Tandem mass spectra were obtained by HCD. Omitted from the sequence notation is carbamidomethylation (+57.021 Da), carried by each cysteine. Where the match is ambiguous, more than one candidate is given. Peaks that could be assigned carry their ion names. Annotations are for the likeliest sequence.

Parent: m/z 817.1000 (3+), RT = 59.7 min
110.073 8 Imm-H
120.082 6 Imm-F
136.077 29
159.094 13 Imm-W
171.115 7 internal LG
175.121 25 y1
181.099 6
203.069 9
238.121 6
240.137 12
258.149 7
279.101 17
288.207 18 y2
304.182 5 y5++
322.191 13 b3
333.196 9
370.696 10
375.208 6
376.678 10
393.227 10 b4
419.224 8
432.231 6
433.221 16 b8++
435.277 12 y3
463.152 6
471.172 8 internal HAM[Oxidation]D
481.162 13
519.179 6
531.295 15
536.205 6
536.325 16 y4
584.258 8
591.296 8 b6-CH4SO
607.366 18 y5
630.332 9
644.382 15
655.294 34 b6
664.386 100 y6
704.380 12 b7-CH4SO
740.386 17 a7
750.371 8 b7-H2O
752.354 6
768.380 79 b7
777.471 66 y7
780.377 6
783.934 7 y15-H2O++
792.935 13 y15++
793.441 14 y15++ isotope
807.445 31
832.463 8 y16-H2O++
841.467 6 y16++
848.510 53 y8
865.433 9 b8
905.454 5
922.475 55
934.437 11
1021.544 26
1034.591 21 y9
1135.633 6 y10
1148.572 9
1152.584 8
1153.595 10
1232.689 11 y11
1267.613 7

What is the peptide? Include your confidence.
1) AIHAM[Oxidation]DIPPPTGPTWALGATFIR, 0.99

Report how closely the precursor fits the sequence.
The deviation from the calculated m/z of 817.0947 is +6.4 ppm.